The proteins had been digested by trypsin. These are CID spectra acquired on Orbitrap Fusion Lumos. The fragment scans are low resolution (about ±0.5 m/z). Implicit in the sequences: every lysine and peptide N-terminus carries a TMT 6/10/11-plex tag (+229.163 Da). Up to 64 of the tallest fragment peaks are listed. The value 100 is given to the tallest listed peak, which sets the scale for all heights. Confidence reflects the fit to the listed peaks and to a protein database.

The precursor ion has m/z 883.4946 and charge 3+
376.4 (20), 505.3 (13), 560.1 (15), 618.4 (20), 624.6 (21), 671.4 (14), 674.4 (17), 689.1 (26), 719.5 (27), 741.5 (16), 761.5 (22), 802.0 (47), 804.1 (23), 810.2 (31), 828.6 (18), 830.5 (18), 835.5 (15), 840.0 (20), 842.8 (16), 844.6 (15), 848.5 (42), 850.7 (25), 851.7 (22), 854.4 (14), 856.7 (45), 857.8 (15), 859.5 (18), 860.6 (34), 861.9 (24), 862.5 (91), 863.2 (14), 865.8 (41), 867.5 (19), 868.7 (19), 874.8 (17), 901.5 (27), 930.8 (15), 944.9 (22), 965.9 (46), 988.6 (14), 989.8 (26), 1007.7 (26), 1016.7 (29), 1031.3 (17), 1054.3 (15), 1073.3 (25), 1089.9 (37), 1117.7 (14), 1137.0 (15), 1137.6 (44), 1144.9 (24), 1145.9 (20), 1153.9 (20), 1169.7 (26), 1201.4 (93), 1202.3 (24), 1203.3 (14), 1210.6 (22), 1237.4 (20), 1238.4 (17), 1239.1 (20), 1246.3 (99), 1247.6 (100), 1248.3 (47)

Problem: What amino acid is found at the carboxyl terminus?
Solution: The residue is lysine (K).

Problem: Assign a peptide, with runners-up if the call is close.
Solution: LQAETEELEEEKSGLQK [0.99]

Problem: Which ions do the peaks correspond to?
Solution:
376.4: y1
624.6: y7++
671.4: b4
674.4: y4
689.1: y8++
761.5: y5
810.2: y10++
874.8: y11++
901.5: b6
944.9: b12++
989.8: y13++
1007.7: b14-H2O++
1016.7: b14++
1054.3: y14++
1073.3: b15++
1089.9: y15++
1137.0: b16++
1153.9: y16++
1247.6: y7

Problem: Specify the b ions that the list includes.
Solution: b4, b6, b12, b14, b15 and b16.

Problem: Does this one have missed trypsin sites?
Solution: Cleavage did not occur after K12; the total is 1.